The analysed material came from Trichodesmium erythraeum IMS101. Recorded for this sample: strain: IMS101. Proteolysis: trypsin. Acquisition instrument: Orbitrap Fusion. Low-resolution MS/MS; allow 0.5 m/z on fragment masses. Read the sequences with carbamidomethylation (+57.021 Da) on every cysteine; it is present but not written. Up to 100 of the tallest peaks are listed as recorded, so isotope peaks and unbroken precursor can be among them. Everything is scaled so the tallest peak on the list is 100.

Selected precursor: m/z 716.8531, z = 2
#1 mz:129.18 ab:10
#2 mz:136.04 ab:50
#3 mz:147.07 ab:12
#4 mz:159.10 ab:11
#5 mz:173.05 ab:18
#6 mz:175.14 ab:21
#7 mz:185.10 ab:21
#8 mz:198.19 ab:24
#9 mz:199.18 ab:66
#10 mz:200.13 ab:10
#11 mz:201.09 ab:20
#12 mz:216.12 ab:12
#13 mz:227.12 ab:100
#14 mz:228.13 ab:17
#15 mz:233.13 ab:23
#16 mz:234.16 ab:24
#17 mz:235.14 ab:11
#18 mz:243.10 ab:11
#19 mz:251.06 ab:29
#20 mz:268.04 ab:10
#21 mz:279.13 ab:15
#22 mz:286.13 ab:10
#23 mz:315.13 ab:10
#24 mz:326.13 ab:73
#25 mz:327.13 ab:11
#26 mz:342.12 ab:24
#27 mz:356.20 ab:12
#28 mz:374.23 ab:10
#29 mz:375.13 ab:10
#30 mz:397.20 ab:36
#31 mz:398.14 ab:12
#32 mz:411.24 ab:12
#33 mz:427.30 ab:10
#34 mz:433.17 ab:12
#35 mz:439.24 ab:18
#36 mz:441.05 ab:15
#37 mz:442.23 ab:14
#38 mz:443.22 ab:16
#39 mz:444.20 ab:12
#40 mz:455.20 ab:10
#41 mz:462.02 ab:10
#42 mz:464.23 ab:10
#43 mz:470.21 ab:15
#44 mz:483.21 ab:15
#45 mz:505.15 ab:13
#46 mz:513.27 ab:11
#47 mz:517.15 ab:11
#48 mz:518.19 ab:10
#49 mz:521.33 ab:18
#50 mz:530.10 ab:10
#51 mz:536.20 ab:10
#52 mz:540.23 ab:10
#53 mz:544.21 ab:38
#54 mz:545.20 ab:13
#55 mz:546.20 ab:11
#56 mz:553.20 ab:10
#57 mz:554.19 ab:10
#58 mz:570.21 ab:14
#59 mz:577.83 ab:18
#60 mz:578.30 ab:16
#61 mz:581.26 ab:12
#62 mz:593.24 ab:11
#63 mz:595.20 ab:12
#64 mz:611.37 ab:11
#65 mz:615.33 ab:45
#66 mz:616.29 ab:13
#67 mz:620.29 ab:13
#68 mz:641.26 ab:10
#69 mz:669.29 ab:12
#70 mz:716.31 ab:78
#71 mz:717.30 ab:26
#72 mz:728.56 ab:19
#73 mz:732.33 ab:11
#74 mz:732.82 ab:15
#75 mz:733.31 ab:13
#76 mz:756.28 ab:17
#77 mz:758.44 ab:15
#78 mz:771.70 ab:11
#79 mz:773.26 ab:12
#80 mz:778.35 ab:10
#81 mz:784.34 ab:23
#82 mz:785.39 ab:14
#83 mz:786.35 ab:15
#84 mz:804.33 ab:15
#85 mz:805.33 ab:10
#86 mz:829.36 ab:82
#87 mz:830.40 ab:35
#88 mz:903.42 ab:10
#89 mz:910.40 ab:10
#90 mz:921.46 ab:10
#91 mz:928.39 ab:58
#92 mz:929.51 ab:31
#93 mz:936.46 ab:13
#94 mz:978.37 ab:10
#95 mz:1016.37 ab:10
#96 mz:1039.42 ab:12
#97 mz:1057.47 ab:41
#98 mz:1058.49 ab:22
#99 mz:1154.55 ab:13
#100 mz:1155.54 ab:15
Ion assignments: 147.07: y1+ | 216.12: y2-H2O+ | 234.16: y2+ | 251.06: a2+ | 279.13: b2+ | 397.20: y3+ | 398.14: y3+ isotope | 505.15: b4+ | 544.21: y4+ | 545.20: y4+ isotope | 615.33: y5+ | 616.29: y5+ isotope | 829.36: y7+ | 830.40: y7+ isotope | 928.39: y8+ | 929.51: y8+ isotope | 1057.47: y9+ | 1058.49: y9+ isotope | 1154.55: y10+
Candidates:
1. YDPEVITAFYSK (0.98)
Monoisotopic mass: 1431.6922 Da
Precursor error: -0.4 ppm
Bonds covered: 9 of 11
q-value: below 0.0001
Organism: Trichodesmium erythraeum